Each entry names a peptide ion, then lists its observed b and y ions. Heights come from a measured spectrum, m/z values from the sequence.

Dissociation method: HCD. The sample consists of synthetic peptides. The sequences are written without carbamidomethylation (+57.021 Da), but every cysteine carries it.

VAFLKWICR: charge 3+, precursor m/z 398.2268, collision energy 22
x=171.113, intensity=17, label=b2
x=318.181, intensity=2, label=b3
x=335.150, intensity=4, label=y2
x=381.708, intensity=18, label=y5(2+)
x=438.250, intensity=16, label=y6(2+)
x=448.234, intensity=7, label=y3
x=511.784, intensity=100, label=y7(2+)
x=547.302, intensity=100, label=y8(2+)
x=634.313, intensity=24, label=y4
x=762.408, intensity=12, label=y5
x=875.492, intensity=2, label=y6

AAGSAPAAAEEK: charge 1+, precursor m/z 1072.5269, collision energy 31
x=147.113, intensity=3, label=y1
x=276.155, intensity=6, label=y2
x=287.135, intensity=4, label=b4
x=358.172, intensity=7, label=b5
x=405.198, intensity=5, label=y3
x=455.225, intensity=5, label=b6
x=476.235, intensity=24, label=y4
x=526.262, intensity=11, label=b7
x=547.272, intensity=22, label=y5
x=597.299, intensity=12, label=b8
x=668.336, intensity=6, label=b9
x=715.362, intensity=100, label=y7
x=786.399, intensity=11, label=y8
x=797.379, intensity=6, label=b10
x=873.431, intensity=4, label=y9
x=930.453, intensity=15, label=y10

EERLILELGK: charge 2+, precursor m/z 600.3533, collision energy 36
x=147.113, intensity=27, label=y1
x=204.134, intensity=56, label=y2
x=317.218, intensity=24, label=y3
x=415.194, intensity=7, label=b3
x=446.261, intensity=7, label=y4
x=471.311, intensity=2, label=y8(2+)
x=528.278, intensity=7, label=b4
x=535.832, intensity=6, label=y9(2+)
x=559.345, intensity=6, label=y5
x=641.362, intensity=20, label=b5
x=672.429, intensity=3, label=y6
x=754.446, intensity=31, label=b6
x=785.513, intensity=2, label=y7
x=883.488, intensity=100, label=b7
x=996.572, intensity=17, label=b8
x=1053.594, intensity=17, label=b9

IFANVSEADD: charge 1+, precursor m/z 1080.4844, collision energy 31
x=249.072, intensity=7, label=y2
x=261.160, intensity=100, label=b2
x=320.109, intensity=17, label=y3
x=332.197, intensity=49, label=b3
x=446.240, intensity=90, label=b4
x=536.183, intensity=12, label=y5
x=545.308, intensity=68, label=b5
x=632.340, intensity=11, label=b6
x=635.252, intensity=10, label=y6
x=761.383, intensity=9, label=b7
x=832.420, intensity=9, label=b8

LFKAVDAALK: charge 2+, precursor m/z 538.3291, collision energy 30
x=147.113, intensity=48, label=y1
x=260.197, intensity=13, label=y2
x=261.160, intensity=23, label=b2
x=331.234, intensity=3, label=y3
x=373.216, intensity=1, label=b7(2+)
x=402.271, intensity=21, label=y4
x=408.253, intensity=100, label=y8(2+)
x=460.292, intensity=15, label=b4
x=517.298, intensity=11, label=y5
x=559.360, intensity=4, label=b5
x=616.366, intensity=30, label=y6
x=674.387, intensity=8, label=b6
x=687.404, intensity=92, label=y7
x=745.424, intensity=3, label=b7
x=815.499, intensity=65, label=y8
x=929.545, intensity=4, label=b9
x=962.567, intensity=12, label=y9

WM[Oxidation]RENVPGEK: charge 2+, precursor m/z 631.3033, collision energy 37
x=147.113, intensity=32, label=y1
x=276.155, intensity=15, label=y2
x=333.177, intensity=17, label=y3
x=367.158, intensity=2, label=b5(2+)
x=430.230, intensity=100, label=y4
x=529.298, intensity=2, label=y5
x=733.309, intensity=17, label=b5
x=832.377, intensity=29, label=b6
x=928.485, intensity=3, label=y8
x=986.451, intensity=7, label=b8
x=1115.494, intensity=3, label=b9

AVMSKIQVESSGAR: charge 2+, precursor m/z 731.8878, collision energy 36
x=171.113, intensity=31, label=b2
x=175.119, intensity=24, label=y1
x=302.153, intensity=13, label=b3
x=389.185, intensity=13, label=b4
x=390.210, intensity=3, label=y4
x=477.242, intensity=26, label=y5
x=517.280, intensity=4, label=b5
x=537.799, intensity=8, label=y10(2+)
x=581.315, intensity=11, label=y11(2+)
x=606.284, intensity=23, label=y6
x=630.364, intensity=10, label=b6
x=646.835, intensity=3, label=y12(2+)
x=705.353, intensity=36, label=y7
x=833.411, intensity=83, label=y8
x=946.495, intensity=100, label=y9
x=1074.590, intensity=21, label=y10
x=1161.622, intensity=28, label=y11
x=1292.663, intensity=19, label=y12

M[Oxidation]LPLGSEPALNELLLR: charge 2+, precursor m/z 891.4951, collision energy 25
x=175.119, intensity=1, label=y1
x=261.127, intensity=6, label=b2
x=358.180, intensity=2, label=b3
x=401.287, intensity=1, label=y3
x=471.264, intensity=3, label=b4
x=528.285, intensity=3, label=b5
x=615.317, intensity=2, label=b6
x=744.360, intensity=5, label=b7
x=757.457, intensity=2, label=y6
x=761.435, intensity=100, label=y14(2+)
x=817.977, intensity=1, label=y15(2+)
x=1038.631, intensity=22, label=y9
x=1167.673, intensity=5, label=y10
x=1254.705, intensity=5, label=y11
x=1311.727, intensity=11, label=y12
x=1424.811, intensity=2, label=y13
x=1521.864, intensity=14, label=y14

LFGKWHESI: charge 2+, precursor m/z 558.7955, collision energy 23
x=132.102, intensity=5, label=y1
x=219.134, intensity=17, label=y2
x=261.160, intensity=32, label=b2
x=318.181, intensity=4, label=b3
x=348.177, intensity=6, label=y3
x=385.211, intensity=3, label=b6(2+)
x=428.719, intensity=26, label=y7(2+)
x=446.276, intensity=4, label=b4
x=449.732, intensity=32, label=b7(2+)
x=485.235, intensity=8, label=y4
x=493.248, intensity=49, label=b8(2+)
x=502.253, intensity=71, label=y8(2+)
x=632.355, intensity=4, label=b5
x=671.315, intensity=13, label=y5
x=769.414, intensity=17, label=b6
x=799.410, intensity=4, label=y6
x=856.431, intensity=100, label=y7
x=898.457, intensity=23, label=b7
x=1003.500, intensity=23, label=y8

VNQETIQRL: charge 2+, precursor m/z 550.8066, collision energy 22
x=132.102, intensity=26, label=y1
x=214.119, intensity=51, label=b2
x=288.203, intensity=29, label=y2
x=342.177, intensity=27, label=b3
x=416.262, intensity=48, label=y3
x=444.251, intensity=53, label=y7(2+)
x=485.259, intensity=100, label=b8(2+)
x=501.272, intensity=58, label=y8(2+)
x=529.346, intensity=37, label=y4
x=630.393, intensity=86, label=y5
x=685.352, intensity=13, label=b6
x=759.436, intensity=76, label=y6
x=813.410, intensity=10, label=b7
x=887.495, intensity=85, label=y7
x=969.511, intensity=23, label=b8

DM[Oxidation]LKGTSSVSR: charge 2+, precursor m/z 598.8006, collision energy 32
x=175.119, intensity=15, label=y1
x=262.151, intensity=4, label=y2
x=263.070, intensity=40, label=b2
x=376.154, intensity=8, label=b3
x=411.227, intensity=19, label=y8(2+)
x=448.251, intensity=3, label=y4
x=467.769, intensity=13, label=y9(2+)
x=535.283, intensity=10, label=y5
x=541.287, intensity=25, label=y10(2+)
x=561.270, intensity=2, label=b5
x=636.331, intensity=12, label=y6
x=693.353, intensity=100, label=y7
x=821.448, intensity=33, label=y8
x=934.532, intensity=19, label=y9